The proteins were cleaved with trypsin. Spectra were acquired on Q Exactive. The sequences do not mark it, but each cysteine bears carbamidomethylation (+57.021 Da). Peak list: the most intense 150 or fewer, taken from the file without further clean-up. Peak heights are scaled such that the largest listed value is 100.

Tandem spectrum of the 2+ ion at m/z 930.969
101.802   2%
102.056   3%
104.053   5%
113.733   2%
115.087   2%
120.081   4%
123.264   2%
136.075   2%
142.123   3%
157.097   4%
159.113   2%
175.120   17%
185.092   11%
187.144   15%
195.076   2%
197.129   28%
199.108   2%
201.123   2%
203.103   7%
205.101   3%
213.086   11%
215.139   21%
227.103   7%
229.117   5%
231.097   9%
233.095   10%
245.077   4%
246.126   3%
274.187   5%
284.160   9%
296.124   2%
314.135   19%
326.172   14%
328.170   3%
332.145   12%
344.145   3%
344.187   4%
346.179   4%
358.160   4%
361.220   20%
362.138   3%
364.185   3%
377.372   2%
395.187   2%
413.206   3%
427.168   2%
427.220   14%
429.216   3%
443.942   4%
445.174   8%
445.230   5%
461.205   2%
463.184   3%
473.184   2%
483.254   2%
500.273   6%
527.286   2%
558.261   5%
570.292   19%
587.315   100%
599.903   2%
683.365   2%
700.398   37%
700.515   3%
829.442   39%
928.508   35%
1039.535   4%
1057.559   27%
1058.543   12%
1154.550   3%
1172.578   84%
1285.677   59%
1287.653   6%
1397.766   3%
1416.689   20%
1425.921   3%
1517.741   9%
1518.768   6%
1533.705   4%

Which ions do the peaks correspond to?
587.315 y5+, 1172.578 y10+, 1285.677 y11+, 829.442 y7+, 700.398 y6+, 928.508 y8+, 197.129 b2-H2O+, 1057.559 y9+, 215.139 b2+, 1416.689 y12+, 361.220 y3+, 314.135 int(PES), 570.292 y5-NH3+, 175.120 y1+, 187.144 a2+, 326.172 b3-H2O+, 427.220 b4-H2O+, 332.145 int(TET), 213.086 int(TE-H2O), 233.095 int(TM), 231.097 int(TE), 1517.741 y13+, 227.103 int(PE), 203.103 int(TE-CO), 104.053 immonium M, 558.261 b5-H2O+, 445.230 b4+, 229.117 int(LD), 274.187 y2+, 245.077 int(DE), 344.187 b3+, 358.160 int(LDE), 1039.535 y9-H2O+, 346.179 int(TML), 102.056 immonium E, 205.101 int(TM-CO), 463.184 int(TETM), 344.145 int(DEV), 362.138 int(ETM), 413.206 int(PESV), 328.170 int(TML-H2O), 296.124 int(PES-H2O), 199.108 int(PE-CO), 201.123 int(LD-CO), 683.365 y6-NH3+, 461.205 int(TMLD), 473.184 int(DEVE)

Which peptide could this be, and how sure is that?
LTETMLDEVEIPESVR [secure]

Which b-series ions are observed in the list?
b2, b3 and b4.

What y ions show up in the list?
y1, y2, y3, y5, y6, y7, y8, y9, y10, y11, y12 and y13.

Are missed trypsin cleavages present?
No site was missed.

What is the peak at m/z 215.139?
m/z 215.139 is identified as b2+, representing the first 2 residues (LT), charge 1+.